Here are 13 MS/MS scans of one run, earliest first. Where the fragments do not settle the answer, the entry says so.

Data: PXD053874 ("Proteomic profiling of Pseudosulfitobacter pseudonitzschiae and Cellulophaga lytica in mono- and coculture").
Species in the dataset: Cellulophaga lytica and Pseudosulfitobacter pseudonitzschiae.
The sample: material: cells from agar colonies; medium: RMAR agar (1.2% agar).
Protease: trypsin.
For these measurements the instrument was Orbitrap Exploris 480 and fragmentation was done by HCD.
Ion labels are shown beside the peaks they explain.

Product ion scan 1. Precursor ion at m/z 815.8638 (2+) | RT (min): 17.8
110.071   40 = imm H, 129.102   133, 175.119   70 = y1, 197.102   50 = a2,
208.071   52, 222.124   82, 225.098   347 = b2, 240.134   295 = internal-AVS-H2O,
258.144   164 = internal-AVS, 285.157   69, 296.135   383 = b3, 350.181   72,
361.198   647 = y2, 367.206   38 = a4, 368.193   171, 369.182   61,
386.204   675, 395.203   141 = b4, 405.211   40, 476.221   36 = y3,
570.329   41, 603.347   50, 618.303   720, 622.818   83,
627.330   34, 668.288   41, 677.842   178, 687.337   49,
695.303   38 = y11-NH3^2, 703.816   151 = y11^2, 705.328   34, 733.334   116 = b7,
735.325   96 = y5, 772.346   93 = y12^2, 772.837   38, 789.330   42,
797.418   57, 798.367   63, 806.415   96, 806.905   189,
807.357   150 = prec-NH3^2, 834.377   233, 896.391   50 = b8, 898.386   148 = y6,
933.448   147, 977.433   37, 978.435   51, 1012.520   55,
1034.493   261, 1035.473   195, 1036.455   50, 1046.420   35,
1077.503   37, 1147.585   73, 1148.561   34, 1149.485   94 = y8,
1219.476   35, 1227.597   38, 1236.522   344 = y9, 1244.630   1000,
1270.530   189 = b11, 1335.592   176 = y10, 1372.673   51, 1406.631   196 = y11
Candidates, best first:
- SHAVSNHYMQDWR | 0.99
Molecular formula: C70H99N23O21S | Residues the ladder does not order: N6-H7, M9-Q10

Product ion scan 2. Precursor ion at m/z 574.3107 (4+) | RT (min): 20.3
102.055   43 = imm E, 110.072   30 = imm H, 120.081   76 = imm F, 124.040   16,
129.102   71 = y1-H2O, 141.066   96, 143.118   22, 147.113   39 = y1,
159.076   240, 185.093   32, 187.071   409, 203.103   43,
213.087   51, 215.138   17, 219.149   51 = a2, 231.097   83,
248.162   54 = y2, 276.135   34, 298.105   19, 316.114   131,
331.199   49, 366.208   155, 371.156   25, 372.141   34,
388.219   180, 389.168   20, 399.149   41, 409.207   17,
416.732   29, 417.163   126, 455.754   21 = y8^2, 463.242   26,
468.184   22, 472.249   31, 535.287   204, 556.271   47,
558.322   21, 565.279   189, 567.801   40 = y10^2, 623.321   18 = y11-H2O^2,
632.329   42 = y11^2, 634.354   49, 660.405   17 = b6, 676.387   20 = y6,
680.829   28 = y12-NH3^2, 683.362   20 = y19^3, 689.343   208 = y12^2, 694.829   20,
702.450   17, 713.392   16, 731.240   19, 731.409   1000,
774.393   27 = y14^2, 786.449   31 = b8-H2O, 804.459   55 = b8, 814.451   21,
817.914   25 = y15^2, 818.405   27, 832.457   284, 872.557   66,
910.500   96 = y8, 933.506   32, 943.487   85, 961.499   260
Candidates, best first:
- FVKITASGINESHPHDVTITK | 0.99
Molecular formula: C102H164N28O32 | Residues the ladder does not order: F1-V2, K3-A6, S12-H13, P14-H15, D16-I19
Likely co-fragmented peptide: GEETPVFGPSK [z=2] - b2 187.07, b3 316.11, y3 331.20, y4 388.22, b4 417.16, y5 535.29, y6 634.35, y7 731.41, y8 832.46, y9 961.50

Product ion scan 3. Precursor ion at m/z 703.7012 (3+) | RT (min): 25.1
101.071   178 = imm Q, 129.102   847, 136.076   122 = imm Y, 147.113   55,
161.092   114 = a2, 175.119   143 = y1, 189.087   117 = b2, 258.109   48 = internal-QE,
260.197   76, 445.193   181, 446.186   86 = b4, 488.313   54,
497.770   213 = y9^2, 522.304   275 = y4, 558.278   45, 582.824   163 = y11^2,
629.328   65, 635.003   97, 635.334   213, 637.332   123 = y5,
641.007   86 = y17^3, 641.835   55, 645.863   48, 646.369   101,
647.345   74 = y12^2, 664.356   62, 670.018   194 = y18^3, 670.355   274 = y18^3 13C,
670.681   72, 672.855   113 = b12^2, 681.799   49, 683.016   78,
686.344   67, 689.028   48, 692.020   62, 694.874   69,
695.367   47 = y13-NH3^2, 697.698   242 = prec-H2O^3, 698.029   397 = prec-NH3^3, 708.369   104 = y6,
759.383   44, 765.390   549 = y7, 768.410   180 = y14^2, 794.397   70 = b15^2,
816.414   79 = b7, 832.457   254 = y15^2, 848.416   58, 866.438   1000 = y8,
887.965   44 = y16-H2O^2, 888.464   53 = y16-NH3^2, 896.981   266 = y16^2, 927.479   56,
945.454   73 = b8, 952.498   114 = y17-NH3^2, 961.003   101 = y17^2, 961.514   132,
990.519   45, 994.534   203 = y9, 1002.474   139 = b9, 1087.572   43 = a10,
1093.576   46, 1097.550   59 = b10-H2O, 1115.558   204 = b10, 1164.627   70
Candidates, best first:
- TSQEKEIEGLKTGADAYIR | 0.99
Molecular formula: C90H149N25O33 | Residues the ladder does not order: E6-I7, A16-I18

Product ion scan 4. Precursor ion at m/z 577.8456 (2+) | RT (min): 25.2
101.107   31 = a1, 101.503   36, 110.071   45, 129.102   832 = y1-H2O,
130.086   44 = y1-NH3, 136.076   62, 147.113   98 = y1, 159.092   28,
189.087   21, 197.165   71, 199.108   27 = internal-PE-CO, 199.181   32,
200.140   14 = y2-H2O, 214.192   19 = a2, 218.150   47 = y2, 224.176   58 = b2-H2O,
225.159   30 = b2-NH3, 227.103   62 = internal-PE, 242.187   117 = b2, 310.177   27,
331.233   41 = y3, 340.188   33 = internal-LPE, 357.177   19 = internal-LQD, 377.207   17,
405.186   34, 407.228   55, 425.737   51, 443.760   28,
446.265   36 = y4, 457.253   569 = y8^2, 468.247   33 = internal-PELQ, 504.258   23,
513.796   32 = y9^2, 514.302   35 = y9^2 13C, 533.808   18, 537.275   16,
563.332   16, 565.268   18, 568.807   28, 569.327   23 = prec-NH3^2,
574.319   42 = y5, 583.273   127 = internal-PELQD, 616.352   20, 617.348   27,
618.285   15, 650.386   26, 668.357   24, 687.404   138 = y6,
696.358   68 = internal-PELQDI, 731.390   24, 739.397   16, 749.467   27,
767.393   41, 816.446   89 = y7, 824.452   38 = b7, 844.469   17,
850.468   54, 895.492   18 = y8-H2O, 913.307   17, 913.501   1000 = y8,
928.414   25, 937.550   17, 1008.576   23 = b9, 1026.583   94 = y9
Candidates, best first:
- KLPELQDIAK | 0.99
Molecular formula: C52H91N13O16 | Residues the ladder does not order: none

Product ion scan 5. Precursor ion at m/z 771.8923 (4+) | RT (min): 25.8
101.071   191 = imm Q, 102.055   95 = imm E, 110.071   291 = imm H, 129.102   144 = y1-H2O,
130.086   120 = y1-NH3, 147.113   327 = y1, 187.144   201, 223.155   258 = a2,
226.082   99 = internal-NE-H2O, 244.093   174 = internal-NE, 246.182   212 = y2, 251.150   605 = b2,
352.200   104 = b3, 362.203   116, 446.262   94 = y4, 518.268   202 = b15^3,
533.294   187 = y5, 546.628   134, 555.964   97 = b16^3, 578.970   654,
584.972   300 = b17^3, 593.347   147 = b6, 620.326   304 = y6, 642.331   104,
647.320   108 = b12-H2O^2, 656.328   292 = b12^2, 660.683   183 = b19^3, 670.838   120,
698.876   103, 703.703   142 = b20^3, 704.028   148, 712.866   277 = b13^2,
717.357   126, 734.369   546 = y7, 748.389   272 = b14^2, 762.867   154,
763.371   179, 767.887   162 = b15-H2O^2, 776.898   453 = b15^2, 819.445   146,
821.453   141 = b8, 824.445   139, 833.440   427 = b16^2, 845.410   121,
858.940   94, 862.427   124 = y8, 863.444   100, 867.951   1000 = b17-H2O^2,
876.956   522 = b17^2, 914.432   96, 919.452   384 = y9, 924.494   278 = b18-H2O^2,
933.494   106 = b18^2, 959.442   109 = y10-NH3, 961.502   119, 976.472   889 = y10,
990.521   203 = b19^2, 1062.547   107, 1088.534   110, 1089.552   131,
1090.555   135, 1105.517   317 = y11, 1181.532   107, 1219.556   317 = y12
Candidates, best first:
- HLTAGIIDEHSHIAGLSINEGGQNSSAEVK | 0.99
Molecular formula: C130H210N40O47 | Residues the ladder does not order: H1-L2, A4-I6, I7-D8, E9-H12, A27-E28

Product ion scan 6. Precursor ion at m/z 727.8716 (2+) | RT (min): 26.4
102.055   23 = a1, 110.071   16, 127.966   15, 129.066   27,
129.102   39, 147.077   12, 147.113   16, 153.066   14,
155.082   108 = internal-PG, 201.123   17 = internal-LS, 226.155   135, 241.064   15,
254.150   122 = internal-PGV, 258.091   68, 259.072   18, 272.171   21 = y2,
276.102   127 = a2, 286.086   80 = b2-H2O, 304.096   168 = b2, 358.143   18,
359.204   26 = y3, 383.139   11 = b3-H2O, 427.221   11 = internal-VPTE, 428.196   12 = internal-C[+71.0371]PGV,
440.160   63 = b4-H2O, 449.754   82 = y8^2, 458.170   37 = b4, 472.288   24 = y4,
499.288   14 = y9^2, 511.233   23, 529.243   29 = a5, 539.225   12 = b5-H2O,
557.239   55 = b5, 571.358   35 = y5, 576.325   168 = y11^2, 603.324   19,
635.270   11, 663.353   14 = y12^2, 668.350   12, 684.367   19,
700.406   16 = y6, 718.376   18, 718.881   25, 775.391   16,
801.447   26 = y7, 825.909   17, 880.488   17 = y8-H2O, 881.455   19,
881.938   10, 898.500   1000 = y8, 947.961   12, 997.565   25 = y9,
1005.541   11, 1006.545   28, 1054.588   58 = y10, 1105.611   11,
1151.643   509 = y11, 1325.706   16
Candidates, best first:
- EC[+71.0371]PGVPTEVLSPR | 0.90

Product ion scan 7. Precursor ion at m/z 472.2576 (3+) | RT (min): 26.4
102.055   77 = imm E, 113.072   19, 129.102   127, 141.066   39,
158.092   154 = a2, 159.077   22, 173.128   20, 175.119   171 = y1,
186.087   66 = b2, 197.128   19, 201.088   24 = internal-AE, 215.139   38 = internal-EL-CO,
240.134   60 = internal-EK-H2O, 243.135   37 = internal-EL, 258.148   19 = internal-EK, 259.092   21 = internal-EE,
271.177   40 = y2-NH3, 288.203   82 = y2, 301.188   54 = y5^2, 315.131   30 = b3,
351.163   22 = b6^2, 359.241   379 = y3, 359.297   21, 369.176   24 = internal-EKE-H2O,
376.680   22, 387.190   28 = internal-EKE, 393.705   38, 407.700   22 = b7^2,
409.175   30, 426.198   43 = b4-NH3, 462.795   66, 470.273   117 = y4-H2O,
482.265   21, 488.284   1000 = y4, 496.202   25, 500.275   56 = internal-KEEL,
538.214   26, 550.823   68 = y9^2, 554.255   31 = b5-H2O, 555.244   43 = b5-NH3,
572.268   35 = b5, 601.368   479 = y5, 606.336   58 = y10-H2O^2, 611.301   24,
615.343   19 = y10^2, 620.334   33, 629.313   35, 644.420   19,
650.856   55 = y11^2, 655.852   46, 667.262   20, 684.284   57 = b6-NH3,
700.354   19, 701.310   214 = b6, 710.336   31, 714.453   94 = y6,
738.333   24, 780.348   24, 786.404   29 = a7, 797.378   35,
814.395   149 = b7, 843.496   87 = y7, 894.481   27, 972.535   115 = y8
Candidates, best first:
- NAEKEELLEAIR | 0.99
Molecular formula: C60H103N17O22 | Residues the ladder does not order: none

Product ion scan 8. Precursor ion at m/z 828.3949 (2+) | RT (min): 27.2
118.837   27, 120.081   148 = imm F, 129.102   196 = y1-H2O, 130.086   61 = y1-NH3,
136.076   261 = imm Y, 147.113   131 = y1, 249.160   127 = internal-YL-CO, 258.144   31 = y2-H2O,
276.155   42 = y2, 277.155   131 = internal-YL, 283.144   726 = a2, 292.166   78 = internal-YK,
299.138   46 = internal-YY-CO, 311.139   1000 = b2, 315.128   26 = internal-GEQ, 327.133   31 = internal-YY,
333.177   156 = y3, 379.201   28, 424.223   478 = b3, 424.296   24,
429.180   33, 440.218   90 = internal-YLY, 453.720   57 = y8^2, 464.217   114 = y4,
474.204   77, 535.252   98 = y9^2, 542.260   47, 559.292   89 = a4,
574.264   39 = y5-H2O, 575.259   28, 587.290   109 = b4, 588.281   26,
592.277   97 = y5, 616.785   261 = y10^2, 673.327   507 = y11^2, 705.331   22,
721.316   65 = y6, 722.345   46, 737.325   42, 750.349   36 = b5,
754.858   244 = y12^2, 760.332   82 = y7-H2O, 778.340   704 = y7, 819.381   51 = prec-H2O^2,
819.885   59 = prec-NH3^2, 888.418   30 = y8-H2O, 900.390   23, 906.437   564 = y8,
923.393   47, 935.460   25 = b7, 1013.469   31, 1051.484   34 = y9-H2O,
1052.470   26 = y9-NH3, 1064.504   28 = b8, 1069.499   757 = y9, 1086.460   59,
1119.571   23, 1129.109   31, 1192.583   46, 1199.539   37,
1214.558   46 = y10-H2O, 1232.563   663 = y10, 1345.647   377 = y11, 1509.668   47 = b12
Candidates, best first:
- FYLYYKGEQMGEK | 0.99
Molecular formula: C78H110N16O22S | Residues the ladder does not order: none

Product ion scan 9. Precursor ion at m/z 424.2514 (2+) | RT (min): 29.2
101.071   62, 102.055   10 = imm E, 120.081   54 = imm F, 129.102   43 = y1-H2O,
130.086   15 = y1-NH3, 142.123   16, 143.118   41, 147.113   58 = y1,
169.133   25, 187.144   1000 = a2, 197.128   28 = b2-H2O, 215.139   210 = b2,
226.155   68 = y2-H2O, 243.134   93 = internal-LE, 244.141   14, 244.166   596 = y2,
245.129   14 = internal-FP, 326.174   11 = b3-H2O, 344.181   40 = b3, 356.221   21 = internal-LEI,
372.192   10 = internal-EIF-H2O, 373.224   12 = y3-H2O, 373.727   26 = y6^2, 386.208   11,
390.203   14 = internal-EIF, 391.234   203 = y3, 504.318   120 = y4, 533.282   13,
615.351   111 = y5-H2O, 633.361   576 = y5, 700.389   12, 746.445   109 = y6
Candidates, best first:
- TLEIFPK | 0.99
Molecular formula: C41H66N8O11 | Residues the ladder does not order: none

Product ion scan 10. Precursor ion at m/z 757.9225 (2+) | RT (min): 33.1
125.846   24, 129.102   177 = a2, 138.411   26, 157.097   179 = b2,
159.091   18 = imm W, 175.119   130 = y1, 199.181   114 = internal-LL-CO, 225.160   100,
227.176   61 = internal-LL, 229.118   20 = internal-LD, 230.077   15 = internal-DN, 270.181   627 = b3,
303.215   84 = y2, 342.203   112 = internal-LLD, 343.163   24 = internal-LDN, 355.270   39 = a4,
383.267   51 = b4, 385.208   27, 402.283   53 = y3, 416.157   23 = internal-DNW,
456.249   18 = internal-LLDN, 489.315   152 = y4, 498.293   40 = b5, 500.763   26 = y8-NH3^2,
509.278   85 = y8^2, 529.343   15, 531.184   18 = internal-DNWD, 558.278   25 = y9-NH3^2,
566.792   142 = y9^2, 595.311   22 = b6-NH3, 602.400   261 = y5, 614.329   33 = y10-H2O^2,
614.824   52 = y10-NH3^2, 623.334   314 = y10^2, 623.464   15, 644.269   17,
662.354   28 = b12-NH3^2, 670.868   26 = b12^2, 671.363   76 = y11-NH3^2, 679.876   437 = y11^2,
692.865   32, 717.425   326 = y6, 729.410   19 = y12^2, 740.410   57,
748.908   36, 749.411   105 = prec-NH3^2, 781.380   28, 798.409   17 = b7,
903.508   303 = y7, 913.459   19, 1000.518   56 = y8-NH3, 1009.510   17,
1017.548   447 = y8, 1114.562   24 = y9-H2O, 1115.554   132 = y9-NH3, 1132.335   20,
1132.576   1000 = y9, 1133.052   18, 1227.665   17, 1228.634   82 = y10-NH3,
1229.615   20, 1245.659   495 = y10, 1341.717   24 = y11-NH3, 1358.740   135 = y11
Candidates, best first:
- GVLLDNWDLSVKR | 0.99
Molecular formula: C68H111N19O20 | Residues the ladder does not order: none

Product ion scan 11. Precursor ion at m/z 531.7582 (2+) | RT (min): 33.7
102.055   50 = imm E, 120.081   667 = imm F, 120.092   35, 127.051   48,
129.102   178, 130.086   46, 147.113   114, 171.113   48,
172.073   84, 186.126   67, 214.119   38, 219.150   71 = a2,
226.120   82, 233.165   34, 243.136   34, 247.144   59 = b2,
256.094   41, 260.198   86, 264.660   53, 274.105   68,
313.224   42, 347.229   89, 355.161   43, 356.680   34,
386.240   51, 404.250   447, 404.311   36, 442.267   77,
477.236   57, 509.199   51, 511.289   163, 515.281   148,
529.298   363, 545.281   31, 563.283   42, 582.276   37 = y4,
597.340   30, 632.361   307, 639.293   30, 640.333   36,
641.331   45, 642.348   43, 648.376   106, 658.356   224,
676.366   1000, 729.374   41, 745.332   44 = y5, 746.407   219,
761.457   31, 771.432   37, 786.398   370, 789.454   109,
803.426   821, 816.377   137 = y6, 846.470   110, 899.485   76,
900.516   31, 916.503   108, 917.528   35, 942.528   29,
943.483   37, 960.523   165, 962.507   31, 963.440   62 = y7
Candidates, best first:
- VFAYFMER | 0.90
Molecular formula: C51H71N11O12S | Residues the ladder does not order: F5-R8
Likely co-fragmented peptide: KALESFLGNVEGSLK [z=3] - y1 147.11, y2 260.20, b3 313.22, y3 347.23, y4 404.25, b4 442.27, b5 529.30, y6 632.36, b6 676.37, y7 746.41, b7 789.45, y8 803.43, b8 846.47, b9 960.52

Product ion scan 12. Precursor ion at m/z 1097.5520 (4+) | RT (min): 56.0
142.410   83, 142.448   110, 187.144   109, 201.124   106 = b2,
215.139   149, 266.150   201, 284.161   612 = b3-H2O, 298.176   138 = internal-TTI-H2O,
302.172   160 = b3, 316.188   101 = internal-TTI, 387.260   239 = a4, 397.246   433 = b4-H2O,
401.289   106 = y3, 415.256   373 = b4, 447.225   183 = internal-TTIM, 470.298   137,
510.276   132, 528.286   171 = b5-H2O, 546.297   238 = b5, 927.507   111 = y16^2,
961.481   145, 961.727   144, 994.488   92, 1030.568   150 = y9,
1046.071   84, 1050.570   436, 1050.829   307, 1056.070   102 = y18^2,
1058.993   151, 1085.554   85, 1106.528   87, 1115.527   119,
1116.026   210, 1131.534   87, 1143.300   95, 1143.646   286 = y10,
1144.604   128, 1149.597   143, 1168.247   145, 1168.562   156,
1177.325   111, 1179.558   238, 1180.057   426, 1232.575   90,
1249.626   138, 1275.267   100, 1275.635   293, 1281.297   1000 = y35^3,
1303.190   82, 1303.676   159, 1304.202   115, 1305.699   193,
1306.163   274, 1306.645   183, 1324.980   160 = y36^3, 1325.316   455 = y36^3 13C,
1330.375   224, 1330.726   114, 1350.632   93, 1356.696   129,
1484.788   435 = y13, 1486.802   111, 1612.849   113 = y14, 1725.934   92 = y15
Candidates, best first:
- VTTIMPGSVATYFNGHTPTDADAWKIQPEDIGQMVVDLIR | 0.90
Molecular formula: C195H304N50O61S2 | Residues the ladder does not order: V1-T2, P6-D22, A23-W24, P28-D30, G32-D37, L38-R40

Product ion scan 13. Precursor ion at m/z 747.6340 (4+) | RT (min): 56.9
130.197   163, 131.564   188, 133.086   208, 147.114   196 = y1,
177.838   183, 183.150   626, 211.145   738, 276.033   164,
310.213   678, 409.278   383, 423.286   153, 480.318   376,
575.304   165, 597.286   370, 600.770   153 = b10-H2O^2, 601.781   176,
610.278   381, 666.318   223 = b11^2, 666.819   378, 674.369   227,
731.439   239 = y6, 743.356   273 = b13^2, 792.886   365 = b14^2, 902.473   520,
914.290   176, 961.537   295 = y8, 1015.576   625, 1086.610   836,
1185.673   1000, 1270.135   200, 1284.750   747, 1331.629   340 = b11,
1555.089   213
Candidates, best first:
- M[Oxidation]DKVEHEFSVIPGVVEDVTEMILNLK | 0.60